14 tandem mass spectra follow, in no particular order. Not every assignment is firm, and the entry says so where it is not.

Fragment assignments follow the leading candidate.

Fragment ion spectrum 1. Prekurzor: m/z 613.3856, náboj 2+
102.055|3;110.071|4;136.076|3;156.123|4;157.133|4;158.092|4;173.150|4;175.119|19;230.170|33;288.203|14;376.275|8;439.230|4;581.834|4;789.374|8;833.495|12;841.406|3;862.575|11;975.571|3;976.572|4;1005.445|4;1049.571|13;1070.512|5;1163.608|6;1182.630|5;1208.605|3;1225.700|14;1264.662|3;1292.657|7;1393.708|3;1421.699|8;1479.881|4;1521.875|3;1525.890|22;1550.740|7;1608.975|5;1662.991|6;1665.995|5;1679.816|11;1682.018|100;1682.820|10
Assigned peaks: nothing assigned
Peptide: no confident match

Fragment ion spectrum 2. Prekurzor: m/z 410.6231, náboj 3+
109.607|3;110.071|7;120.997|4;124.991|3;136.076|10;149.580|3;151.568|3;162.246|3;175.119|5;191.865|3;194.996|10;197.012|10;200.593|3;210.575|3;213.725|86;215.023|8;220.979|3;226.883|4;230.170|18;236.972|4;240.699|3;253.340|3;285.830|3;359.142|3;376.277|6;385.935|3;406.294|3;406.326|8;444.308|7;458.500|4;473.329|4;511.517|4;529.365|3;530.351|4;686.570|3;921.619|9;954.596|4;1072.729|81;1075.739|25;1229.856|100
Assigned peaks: nothing assigned
Peptide: unidentified

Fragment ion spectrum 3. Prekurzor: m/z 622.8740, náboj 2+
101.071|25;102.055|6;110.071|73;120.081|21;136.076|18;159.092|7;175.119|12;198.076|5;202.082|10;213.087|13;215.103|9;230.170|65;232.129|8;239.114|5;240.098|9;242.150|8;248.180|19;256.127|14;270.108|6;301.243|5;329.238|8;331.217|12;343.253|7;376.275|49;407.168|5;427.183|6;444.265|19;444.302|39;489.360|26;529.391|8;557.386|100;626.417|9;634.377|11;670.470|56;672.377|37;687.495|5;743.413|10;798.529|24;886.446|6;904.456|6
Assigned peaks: y2 +NV at 232.129, b1 +(tmt)-T at 331.217, b2 +L at 444.302, b3 +L at 557.386, b4 +L at 670.470, b5 +Q at 798.529, y2-NH3 at 215.103, a3 at 529.391, immonium Q at 101.071, tag ion at 230.170
Peptide: (tmt)-TLLLQQSNV
Confidence: 0.80
Other possibilities: anything else, probability 0.20

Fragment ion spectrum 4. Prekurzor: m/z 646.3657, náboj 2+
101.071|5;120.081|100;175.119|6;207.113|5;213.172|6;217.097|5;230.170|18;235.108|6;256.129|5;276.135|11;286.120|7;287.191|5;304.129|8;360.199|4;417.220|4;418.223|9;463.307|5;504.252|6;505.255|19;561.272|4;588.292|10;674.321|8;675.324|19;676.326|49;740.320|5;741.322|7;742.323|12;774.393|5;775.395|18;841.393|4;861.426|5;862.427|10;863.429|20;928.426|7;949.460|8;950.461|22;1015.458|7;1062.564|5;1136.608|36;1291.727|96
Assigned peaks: nothing assigned
Peptide: not identified

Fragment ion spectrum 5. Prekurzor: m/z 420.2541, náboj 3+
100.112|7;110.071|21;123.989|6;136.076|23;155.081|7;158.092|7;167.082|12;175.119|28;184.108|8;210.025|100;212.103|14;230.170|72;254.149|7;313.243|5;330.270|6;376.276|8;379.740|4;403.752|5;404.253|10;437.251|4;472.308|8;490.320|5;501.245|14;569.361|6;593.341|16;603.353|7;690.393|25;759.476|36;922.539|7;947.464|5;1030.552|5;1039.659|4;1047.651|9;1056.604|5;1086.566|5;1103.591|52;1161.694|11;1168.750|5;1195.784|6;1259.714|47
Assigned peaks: nothing assigned
Peptide: none found

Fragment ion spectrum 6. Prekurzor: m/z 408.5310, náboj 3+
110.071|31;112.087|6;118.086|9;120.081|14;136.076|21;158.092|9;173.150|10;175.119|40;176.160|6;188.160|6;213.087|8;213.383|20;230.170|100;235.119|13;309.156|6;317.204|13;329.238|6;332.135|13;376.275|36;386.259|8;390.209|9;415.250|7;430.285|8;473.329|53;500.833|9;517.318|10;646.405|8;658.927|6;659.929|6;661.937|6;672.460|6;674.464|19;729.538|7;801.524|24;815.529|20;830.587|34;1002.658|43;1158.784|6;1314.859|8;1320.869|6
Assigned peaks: nothing assigned
Peptide: unassigned

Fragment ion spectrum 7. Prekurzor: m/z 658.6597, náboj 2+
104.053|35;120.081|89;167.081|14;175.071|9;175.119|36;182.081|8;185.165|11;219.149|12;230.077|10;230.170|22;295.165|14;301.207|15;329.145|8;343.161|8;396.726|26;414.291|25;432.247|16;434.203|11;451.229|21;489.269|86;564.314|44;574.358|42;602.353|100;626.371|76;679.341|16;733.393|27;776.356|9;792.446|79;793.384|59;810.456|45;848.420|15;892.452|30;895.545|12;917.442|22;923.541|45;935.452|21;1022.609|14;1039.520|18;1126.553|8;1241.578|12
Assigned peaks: nothing assigned
Peptide: unknown

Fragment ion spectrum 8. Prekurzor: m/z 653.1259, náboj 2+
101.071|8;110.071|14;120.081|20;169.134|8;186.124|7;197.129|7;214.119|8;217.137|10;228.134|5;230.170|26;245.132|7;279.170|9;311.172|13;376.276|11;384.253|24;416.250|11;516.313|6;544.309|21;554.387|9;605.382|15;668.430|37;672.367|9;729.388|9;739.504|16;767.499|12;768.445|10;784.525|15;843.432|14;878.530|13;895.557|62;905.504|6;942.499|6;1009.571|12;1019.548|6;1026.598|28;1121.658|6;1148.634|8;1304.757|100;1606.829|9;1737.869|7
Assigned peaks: nothing assigned
Peptide: no confident match

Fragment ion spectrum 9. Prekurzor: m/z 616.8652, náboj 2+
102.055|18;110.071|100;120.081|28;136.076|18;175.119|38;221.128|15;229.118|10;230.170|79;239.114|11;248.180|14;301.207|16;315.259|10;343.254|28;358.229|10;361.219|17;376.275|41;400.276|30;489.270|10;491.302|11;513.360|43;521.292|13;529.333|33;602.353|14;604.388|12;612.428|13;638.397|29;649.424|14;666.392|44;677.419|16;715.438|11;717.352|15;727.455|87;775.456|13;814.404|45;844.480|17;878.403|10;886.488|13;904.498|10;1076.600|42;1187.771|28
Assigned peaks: y1 +R at 175.119, b1 +(tmt)-Q at 358.229, b2 +M at 489.270, b3 +L at 602.353, b4 +L at 715.438, b5 +E at 844.480, immonium E at 102.055, tag ion at 230.170
Peptide: (tmt)-QMLLELTR
Confidence: 0.80
Other possibilities: anything else, probability 0.20

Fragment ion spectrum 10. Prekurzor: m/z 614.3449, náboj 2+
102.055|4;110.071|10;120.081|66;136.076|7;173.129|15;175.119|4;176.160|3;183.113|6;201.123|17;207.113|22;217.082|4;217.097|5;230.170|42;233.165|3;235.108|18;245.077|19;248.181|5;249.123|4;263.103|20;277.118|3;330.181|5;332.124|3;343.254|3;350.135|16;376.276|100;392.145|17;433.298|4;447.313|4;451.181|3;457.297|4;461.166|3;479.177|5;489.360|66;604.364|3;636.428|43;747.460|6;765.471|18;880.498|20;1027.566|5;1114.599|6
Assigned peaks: nothing assigned
Peptide: unassigned

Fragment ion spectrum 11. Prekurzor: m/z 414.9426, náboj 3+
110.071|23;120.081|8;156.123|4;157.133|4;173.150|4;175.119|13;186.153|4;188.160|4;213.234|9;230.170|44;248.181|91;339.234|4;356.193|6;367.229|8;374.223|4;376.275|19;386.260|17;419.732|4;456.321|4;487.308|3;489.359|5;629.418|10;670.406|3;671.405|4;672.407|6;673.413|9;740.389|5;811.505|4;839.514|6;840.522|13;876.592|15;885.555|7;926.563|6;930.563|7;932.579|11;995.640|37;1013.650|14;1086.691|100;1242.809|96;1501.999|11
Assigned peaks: nothing assigned
Peptide: no confident match

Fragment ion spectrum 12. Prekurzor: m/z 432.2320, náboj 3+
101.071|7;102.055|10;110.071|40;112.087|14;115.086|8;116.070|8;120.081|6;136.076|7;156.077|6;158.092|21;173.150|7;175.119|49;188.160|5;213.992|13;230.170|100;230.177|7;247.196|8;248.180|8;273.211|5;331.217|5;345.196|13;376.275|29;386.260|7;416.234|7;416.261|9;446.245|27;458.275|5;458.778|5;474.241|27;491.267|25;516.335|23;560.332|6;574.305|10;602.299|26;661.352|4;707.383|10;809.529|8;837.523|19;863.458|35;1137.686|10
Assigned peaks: nothing assigned
Peptide: unknown

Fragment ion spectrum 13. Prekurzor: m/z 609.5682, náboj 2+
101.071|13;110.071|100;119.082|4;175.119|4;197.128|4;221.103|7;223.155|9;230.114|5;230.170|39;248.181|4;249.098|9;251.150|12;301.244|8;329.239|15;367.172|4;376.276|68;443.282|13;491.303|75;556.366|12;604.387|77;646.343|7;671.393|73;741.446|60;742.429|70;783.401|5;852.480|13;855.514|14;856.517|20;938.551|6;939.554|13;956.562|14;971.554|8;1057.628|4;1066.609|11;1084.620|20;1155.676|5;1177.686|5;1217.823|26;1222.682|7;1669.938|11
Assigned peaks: nothing assigned
Peptide: no reliable match

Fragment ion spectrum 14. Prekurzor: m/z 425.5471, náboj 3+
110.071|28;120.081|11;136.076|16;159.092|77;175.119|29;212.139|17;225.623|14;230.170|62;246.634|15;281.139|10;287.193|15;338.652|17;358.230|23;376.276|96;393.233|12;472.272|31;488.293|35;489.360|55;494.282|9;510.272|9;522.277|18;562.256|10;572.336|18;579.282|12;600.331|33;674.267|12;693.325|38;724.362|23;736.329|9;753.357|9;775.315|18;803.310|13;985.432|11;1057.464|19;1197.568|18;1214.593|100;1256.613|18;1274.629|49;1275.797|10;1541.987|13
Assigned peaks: nothing assigned
Peptide: unassigned

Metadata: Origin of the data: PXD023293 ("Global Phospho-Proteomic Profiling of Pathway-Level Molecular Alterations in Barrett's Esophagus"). The sample derives from Homo sapiens. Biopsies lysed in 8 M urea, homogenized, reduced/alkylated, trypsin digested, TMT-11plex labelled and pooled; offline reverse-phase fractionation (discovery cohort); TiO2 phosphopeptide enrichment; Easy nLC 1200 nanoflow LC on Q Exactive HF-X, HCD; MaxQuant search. The proteins had been digested by trypsin. The spectra were recorded on Q Exactive HF-X. Multiply charged fragments may be listed at their singly charged m/z, since the data were charge-deconvoluted.